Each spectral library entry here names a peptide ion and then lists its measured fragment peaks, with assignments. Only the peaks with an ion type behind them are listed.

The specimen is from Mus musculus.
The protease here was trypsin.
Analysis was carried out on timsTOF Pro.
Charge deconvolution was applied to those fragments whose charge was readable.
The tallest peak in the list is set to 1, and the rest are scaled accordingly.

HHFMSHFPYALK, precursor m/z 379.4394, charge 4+
(233.128, 0.41) int. PY-CO|(257.140, 0.09) int. HF-CO|
(261.124, 0.20) int. PY|(275.124, 0.96) b2|
(285.133, 0.18) int. HF|(331.232, 0.36) y3|
(332.162, 0.38) int. PYA|(404.182, 0.71) b3-H2O|
(422.195, 0.32) b3|(445.246, 0.15) int. PYAL|
(494.298, 0.33) y4|(503.206, 0.30) int. HFMS|
(553.234, 0.32) b4|(591.349, 0.28) y5|
(612.269, 0.32) a5|(622.251, 1.00) b5-H2O|
(640.263, 0.99) b5|(749.330, 0.19) a6|
(759.320, 0.27) b6-H2O|(777.323, 0.65) b6
Confidence: firm